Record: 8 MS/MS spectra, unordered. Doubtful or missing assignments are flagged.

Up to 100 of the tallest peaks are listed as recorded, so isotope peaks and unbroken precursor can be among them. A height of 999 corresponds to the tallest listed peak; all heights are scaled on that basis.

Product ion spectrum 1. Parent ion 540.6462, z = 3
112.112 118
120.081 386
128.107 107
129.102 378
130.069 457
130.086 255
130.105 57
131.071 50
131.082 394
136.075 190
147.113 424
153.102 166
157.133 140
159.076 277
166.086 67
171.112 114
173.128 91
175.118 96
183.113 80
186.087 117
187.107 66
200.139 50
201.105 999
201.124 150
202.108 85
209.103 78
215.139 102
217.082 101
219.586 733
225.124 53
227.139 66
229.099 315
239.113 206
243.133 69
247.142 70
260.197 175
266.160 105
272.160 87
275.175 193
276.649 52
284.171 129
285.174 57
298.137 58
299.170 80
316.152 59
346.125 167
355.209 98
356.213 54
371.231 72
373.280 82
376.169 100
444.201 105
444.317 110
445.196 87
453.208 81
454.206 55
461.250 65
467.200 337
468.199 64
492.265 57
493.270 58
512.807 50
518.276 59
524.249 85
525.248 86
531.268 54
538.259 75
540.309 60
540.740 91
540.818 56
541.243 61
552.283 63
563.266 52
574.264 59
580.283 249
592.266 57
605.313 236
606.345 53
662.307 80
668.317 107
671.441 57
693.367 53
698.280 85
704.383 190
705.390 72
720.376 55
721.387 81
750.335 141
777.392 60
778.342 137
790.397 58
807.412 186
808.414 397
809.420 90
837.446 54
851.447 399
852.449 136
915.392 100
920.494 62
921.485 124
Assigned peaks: y1-H2O (129.102); y1-NH3 (130.086); y1-H2O isotope (130.105); y1 (147.113); b2 (239.113); y2 (260.197); y3 (373.280); y4 (444.317); b4 (467.200); b4 isotope (468.199); b5 (580.283); y6 (671.441); b6 (693.367)
Matches:
- THNNLLQQNIALLK - 99%

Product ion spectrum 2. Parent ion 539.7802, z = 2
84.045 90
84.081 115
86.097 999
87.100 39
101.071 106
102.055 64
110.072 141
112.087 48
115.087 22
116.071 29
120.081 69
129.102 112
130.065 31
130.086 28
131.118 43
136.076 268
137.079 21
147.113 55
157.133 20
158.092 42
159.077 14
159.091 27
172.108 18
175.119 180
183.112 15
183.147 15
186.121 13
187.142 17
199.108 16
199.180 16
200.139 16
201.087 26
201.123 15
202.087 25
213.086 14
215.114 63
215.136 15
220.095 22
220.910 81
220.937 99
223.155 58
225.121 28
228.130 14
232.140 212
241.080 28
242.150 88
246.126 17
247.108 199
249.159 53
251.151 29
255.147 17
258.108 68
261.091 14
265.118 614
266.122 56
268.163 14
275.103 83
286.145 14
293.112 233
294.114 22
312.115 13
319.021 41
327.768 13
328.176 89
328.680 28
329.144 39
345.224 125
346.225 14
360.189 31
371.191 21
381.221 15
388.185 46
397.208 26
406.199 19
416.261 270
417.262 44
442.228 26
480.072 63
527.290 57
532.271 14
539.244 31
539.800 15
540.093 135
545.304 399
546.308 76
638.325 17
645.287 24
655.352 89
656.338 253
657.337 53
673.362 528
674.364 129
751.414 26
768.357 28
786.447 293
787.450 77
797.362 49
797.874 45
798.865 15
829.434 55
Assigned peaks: imm. E-H2O (84.045); imm. L/I (86.097); imm. L/I isotope (87.100); imm. Q (101.071); a1 (102.055); imm. R-NH3 (112.087); imm. Y (136.076); imm. Y isotope (137.079); y1-NH3 (158.092); y1 (175.119); internal EA (201.087); y2-NH3 (215.114); y2 (232.140); internal IQ (242.150); internal QE (258.108); a2 (265.118); a2 isotope (266.122); b2-H2O (275.103); b2 (293.112); b2 isotope (294.114); y6-H2O 2+ (328.176); y6-H2O 2+ isotope (328.680); internal QEA (329.144); y3 (345.224); y3 isotope (346.225); internal IQE (371.191); b3-H2O (388.185); b3 (406.199); y4 (416.261); y4 isotope (417.262); internal IQEA (442.228); y5-H2O (527.290); y5 (545.304); y5 isotope (546.308); b5-H2O (645.287); y6-H2O (655.352); y6-NH3 (656.338); y6-NH3 isotope (657.337); y6 (673.362); y6 isotope (674.364); y7 (786.447); y7 isotope (787.450)
Matches:
- EYIQEAIGR - 99%

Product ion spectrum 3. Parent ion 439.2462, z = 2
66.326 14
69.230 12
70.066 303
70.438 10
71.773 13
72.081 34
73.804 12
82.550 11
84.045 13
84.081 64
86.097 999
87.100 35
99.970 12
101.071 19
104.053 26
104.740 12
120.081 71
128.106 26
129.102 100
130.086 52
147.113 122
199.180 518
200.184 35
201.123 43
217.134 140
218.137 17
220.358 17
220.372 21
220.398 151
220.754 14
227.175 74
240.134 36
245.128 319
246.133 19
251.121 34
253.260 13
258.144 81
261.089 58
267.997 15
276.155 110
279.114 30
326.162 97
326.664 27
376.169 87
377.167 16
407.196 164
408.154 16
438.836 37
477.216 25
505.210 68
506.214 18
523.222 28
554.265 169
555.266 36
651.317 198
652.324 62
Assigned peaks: imm. P (70.066); imm. E-H2O (84.045); imm. K-NH3 (84.081); imm. L/I (86.097); imm. L/I isotope (87.100); imm. M (104.053); imm. F (120.081); y1-H2O (129.102); y1-NH3 (130.086); y1 (147.113); a2 (199.180); a2 isotope (200.184); internal PF-CO (217.134); internal PF-CO isotope (218.137); b2 (227.175); internal PF (245.128); internal PF isotope (246.133); internal FM-CO (251.121); y2-H2O (258.144); internal ME (261.089); y2 (276.155); internal FM (279.114); y5 2+ (326.162); y5 2+ isotope (326.664); internal PFM (376.169); y3 (407.196); internal PFME (505.210); internal PFME isotope (506.214); y4 (554.265); y4 isotope (555.266); y5 (651.317); y5 isotope (652.324)
Matches:
- LLPFMEK - 98%

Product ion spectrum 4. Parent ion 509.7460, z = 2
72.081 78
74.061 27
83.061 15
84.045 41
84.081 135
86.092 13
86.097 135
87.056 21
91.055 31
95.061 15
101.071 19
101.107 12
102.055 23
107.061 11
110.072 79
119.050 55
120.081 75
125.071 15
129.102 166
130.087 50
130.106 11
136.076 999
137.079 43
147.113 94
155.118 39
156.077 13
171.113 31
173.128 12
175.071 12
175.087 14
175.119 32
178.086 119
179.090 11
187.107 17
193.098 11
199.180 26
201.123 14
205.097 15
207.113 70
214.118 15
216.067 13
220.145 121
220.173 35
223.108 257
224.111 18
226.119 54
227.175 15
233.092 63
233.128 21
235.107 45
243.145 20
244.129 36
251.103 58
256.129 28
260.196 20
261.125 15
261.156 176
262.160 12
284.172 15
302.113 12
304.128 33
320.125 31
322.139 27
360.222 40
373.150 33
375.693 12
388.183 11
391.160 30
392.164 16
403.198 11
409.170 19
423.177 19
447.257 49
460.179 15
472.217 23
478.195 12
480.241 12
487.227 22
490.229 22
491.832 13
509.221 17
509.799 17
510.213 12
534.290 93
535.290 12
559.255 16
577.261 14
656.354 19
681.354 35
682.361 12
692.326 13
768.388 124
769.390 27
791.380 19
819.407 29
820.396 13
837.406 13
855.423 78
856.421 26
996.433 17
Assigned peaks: imm. V (72.081); imm. K-NH3 (84.081); imm. N (87.056); imm. K (101.107); imm. F (120.081); y1-H2O (129.102); y1-NH3 (130.087); y1-H2O isotope (130.106); imm. Y (136.076); imm. Y isotope (137.079); y1 (147.113); internal SS (175.071); internal SV (187.107); internal SF-CO (207.113); internal VN (214.118); a2 (223.108); a2 isotope (224.111); b2-H2O (233.092); internal SF (235.107); y2-H2O (243.145); y2-NH3 (244.129); b2 (251.103); y2 (261.156); y2 isotope (262.160); internal SSF-H2O (304.128); b3-H2O (320.125); internal SSF (322.139); y3 (360.222); y7-H2O 2+ (375.693); internal SSVN (388.183); internal SSFS (409.170); y4 (447.257); y5 (534.290); y5 isotope (535.290); y6 (681.354); y6 isotope (682.361); y7 (768.388); y7 isotope (769.390); y8-H2O (837.406); y8 (855.423); y8 isotope (856.421)
Matches:
- YSSFSSVNK - 99%

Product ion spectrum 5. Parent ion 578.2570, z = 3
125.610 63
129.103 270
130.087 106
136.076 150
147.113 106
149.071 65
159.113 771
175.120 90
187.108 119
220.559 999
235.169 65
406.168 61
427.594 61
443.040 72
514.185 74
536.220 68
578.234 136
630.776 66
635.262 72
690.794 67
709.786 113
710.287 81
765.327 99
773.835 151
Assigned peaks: none made
Matches: not identified

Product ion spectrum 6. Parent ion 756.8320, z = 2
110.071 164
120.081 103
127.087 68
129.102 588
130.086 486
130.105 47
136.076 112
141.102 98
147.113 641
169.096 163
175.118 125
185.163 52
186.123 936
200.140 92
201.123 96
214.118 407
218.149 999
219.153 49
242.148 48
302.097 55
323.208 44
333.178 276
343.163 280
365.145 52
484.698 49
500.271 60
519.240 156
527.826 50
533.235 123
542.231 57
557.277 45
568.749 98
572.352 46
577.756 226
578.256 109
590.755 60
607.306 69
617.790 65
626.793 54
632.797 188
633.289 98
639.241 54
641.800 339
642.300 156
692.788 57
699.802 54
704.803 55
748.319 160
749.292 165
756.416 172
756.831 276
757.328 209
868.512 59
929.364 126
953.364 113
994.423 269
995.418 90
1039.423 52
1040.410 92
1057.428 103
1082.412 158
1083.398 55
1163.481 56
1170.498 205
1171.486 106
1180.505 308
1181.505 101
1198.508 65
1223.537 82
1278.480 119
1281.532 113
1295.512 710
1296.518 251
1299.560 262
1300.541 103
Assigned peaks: none made
Matches: no confident match

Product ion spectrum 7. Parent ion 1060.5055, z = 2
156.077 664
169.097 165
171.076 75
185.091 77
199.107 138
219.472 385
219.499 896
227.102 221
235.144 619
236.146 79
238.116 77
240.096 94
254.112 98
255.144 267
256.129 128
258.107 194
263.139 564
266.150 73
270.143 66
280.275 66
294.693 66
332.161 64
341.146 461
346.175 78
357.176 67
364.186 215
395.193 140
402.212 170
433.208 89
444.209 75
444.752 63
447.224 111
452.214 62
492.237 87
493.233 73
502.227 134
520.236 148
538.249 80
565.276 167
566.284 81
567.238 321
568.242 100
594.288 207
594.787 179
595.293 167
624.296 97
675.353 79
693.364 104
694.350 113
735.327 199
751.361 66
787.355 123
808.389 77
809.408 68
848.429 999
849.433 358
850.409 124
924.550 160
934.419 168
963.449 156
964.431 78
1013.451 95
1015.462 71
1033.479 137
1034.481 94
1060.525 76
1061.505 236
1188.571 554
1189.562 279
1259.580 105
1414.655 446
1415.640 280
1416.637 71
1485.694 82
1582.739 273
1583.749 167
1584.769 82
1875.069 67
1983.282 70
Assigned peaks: none made
Matches: no confident match

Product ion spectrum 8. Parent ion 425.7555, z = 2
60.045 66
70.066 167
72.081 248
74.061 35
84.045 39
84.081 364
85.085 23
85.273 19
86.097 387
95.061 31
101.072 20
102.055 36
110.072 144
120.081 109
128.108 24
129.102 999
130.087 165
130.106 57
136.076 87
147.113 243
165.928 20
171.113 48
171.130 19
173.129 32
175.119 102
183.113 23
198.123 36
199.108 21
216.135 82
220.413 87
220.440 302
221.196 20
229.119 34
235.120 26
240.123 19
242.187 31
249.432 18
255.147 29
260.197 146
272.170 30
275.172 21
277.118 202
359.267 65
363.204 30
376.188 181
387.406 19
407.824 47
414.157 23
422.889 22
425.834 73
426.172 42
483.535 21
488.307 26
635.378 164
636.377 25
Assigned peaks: a1 (60.045); imm. V (72.081); imm. E-H2O (84.045); imm. K-NH3 (84.081); imm. K-NH3 isotope (85.085); imm. L/I (86.097); imm. E (102.055); imm. F (120.081); y1-H2O (129.102); y1-NH3 (130.087); y1-H2O isotope (130.106); y1 (147.113); b2-H2O (198.123); b2-NH3 (199.108); b2 (216.135); y2-H2O (242.187); y2 (260.197); y3 (359.267); b3 (363.204); internal FEV (376.188); y4 (488.307); y5 (635.378); y5 isotope (636.377)
Matches:
- SKFEVLK - 80%

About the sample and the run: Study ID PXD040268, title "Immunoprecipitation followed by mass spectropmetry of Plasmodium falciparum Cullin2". The biological material was derived from Plasmodium falciparum 3D7. Conditions of this sample: material: asexual blood-stage parasites (saponin-isolated); genotype: PfCullin-2-cDDHA knock-in (HA-tagged); treatment: bait PfCullin-2-HA; extract: anti-HA immunoprecipitate. Enzymatic digestion was performed using trypsin. Run on Q Exactive HF, fragmented with HCD.